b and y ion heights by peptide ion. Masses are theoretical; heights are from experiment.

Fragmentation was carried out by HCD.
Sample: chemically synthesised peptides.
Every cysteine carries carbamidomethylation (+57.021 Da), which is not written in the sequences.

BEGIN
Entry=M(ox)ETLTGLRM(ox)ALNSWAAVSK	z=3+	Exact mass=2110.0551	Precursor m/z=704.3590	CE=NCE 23
• 982.517	16 "y_18++"
• 975.526	9 "y_9+"
• 917.996	100 "y_17++"
• 889.932	9 "b_16++"
• 867.472	52 "y_16++"
• 862.442	33 "y_8+"
• 810.930	72 "y_15++"
• 760.406	59 "y_14++"
• 748.399	9 "y_7+"
• 731.895	10 "y_13++"
• 725.855	9 "b_13++"
• 682.339	16 "b_12++"
• 675.353	16 "y_12++"
• 661.367	12 "y_6+"
• 625.318	19 "b_11++"
• 592.265	12 "b_5+"
• 568.776	19 "b_10++"
• 491.217	10 "b_4+"
• 475.287	9 "y_5+"
• 378.133	21 "b_3+"
• 277.085	43 "b_2+"
• 234.145	14 "y_2+"
• 147.113	12 "y_1+"
END

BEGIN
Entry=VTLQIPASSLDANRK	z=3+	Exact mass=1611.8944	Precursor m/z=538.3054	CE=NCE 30
• 1171.643	5 "y_11+"
• 1058.559	62 "y_10+"
• 961.506	7 "y_9+"
• 890.469	11 "y_8+"
• 803.437	5 "y_7+"
• 757.420	9 "y_14++"
• 716.405	4 "y_6+"
• 706.896	18 "y_13++"
• 650.354	11 "y_12++"
• 603.321	11 "y_5+"
• 586.325	39 "y_11++"
• 555.350	2 "b_5+"
• 529.783	100 "y_10++"
• 488.294	8 "y_4+"
• 481.257	3 "y_9++"
• 445.738	5 "y_8++"
• 442.266	5 "b_4+"
• 358.706	2 "y_6++"
• 201.123	19 "b_2+"
END

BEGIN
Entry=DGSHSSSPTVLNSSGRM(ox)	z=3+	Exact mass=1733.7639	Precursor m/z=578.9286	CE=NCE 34
• 1068.496	5 "b_11+"
• 955.412	32 "b_10+"
• 879.435	4 "y_8+"
• 856.343	38 "b_9+"
• 780.367	33 "y_7+"
• 678.805	5 "b_14++"
• 667.283	100 "y_6+"
• 658.243	46 "b_7+"
• 635.289	3 "b_13++"
• 571.211	7 "b_6+"
• 553.240	50 "y_5+"
• 484.179	11 "b_5+"
• 478.209	5 "b_10++"
• 466.208	30 "y_4+"
• 440.221	2 "y_8++"
• 428.675	8 "b_9++"
• 397.147	9 "b_4+"
• 390.687	2 "y_7++"
• 379.176	17 "y_3+"
• 378.151	6 "b_8++"
• 334.145	2 "y_6++"
• 173.056	2 "b_2+"
• 166.053	78 "y_1+"
END

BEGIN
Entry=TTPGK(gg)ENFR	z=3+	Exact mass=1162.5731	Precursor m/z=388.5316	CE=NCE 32
• 864.432	100 "y_6+"
• 807.411	42 "y_5+"
• 565.273	44 "y_4+"
• 481.246	75 "y_7++"
• 436.230	30 "y_3+"
• 432.720	4 "y_6++"
• 404.209	8 "y_5++"
• 322.187	20 "y_2+"
• 300.161	2 "b_5++"
• 203.103	32 "b_2+"
END

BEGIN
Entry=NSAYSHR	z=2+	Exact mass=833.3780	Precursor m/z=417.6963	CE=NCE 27
• 720.342	22 "y_6+"
• 633.310	86 "y_5+"
• 562.273	100 "y_4+"
• 399.210	49 "y_3+"
• 360.675	30 "y_6++"
• 317.159	12 "y_5++"
• 312.178	9 "y_2+"
• 281.640	13 "y_4++"
• 273.119	19 "b_3+"
• 202.082	43 "b_2+"
• 175.119	18 "y_1+"
END

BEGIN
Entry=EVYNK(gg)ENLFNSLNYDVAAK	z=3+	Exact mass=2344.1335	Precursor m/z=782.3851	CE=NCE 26
• 1597.786	2 "y_14+"
• 1468.743	2 "y_13+"
• 1354.700	3 "y_12+"
• 1251.600	8 "b_9+"
• 1241.616	28 "y_11+"
• 1108.553	2 "y_18++"
• 1104.532	17 "b_8+"
• 1094.548	88 "y_10+"
• 1059.019	43 "y_17++"
• 991.448	10 "b_7+"
• 980.505	60 "y_9+"
• 979.450	3 "b_15++"
• 977.487	16 "y_16++"
• 920.465	17 "y_15++"
• 893.473	47 "y_8+"
• 877.405	11 "b_6+"
• 799.396	3 "y_14++"
• 780.389	100 "y_7+"
• 748.362	6 "b_5+"
• 734.875	3 "y_13++"
• 726.841	6 "b_11++"
• 683.325	4 "b_10++"
• 677.854	2 "y_12++"
• 666.346	34 "y_6+"
• 626.304	4 "b_9++"
• 621.312	11 "y_11++"
• 552.770	8 "b_8++"
• 547.777	5 "y_10++"
• 506.225	4 "b_4+"
• 503.282	17 "y_5+"
• 496.228	3 "b_7++"
• 490.756	3 "y_9++"
• 447.240	3 "y_8++"
• 439.206	1 "b_6++"
• 392.182	5 "b_3+"
• 390.698	2 "y_7++"
• 388.255	12 "y_4+"
• 289.187	20 "y_3+"
• 229.118	34 "b_2+"
• 218.150	9 "y_2+"
• 147.113	8 "y_1+"
END

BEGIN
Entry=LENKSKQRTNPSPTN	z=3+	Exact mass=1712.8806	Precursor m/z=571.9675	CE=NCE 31
• 1199.649	2 "b_10+"
• 800.906	3 "y_14++"
• 791.421	49 "b_14++"
• 740.897	7 "b_13++"
• 736.384	4 "y_13++"
• 692.371	100 "b_12++"
• 648.855	5 "b_11++"
• 600.328	16 "b_10++"
• 572.304	9 "b_5+"
• 571.799	6 "y_10++"
• 543.307	1 "b_9++"
• 515.246	2 "y_5+"
• 485.272	4 "b_4+"
• 357.177	3 "b_3+"
• 331.161	24 "y_3+"
• 243.134	9 "b_2+"
• 234.108	8 "y_2+"
• 133.061	46 "y_1+"
END

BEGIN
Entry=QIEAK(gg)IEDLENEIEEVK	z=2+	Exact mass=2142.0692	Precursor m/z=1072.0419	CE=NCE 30
• 1901.934	5 "y_15+"
• 1772.891	7 "y_14+"
• 1459.716	66 "y_12+"
• 1346.632	100 "y_11+"
• 1217.590	46 "y_10+"
• 1102.563	36 "y_9+"
• 989.479	35 "y_8+"
• 951.471	15 "y_15++"
• 926.494	5 "b_7+"
• 886.949	10 "y_14++"
• 860.436	31 "y_7+"
• 851.431	11 "y_13++"
• 797.452	13 "b_6+"
• 746.393	13 "y_6+"
• 684.367	17 "b_5+"
• 617.350	21 "y_5+"
• 504.266	41 "y_4+"
• 442.230	14 "b_4+"
• 375.224	14 "y_3+"
• 371.193	26 "b_3+"
• 246.181	24 "y_2+"
• 242.150	23 "b_2+"
• 147.113	11 "y_1+"
END

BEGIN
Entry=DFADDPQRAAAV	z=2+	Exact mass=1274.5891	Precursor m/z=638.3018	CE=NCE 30
• 1158.517	13 "b_11+"
• 1087.480	35 "b_10+"
• 1016.443	13 "b_9+"
• 1013.501	50 "y_10+"
• 945.406	7 "b_8+"
• 942.464	42 "y_9+"
• 827.437	30 "y_8+"
• 712.410	100 "y_7+"
• 579.762	7 "b_11++"
• 564.194	8 "b_5+"
• 544.244	19 "b_10++"
• 508.725	35 "b_9++"
• 487.299	9 "y_5+"
• 473.207	29 "b_8++"
• 449.167	11 "b_4+"
• 356.709	7 "y_7++"
• 334.140	26 "b_3+"
• 263.103	85 "b_2+"
• 260.160	4 "y_3+"
• 189.123	50 "y_2+"
• 118.086	20 "y_1+"
END